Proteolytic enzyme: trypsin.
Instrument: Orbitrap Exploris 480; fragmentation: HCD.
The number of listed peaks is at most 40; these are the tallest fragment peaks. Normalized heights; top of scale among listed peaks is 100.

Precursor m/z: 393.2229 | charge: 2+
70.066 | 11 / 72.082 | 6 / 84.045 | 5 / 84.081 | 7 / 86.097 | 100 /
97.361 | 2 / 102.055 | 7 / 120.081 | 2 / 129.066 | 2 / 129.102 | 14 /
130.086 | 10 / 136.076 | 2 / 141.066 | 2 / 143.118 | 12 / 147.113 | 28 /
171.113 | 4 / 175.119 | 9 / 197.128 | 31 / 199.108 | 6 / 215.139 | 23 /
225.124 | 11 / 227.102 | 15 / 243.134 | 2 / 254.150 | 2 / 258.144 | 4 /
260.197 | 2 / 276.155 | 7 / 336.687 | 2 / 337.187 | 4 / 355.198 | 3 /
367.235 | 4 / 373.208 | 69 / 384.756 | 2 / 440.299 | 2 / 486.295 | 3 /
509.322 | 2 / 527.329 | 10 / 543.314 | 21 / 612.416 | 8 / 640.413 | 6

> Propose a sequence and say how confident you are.
ELGLPEK [99%]

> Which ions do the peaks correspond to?
86.097 → imm(L/I)
373.208 → y3
147.113 → y1
215.139 → a2
543.314 → y5
227.102 → internal-PE
129.102 → y1-18
143.118 → internal-LG-28
70.066 → imm(P)
225.124 → b2-18
130.086 → y1-17
102.055 → a1
84.081 → imm(K-17)
276.155 → y2
199.108 → internal-PE-28
84.045 → imm(E-18)
258.144 → y2-18
171.113 → internal-LG
486.295 → y4
355.198 → y3-18
243.134 → b2

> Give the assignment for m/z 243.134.
Ion: b2. m/z: 243.134. Corresponds to the first 2 residues (EL), charge 1+.

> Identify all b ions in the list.
b2.

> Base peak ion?
That's imm(L/I) at m/z 86.097, in other words the immonium ion of leucine or isoleucine.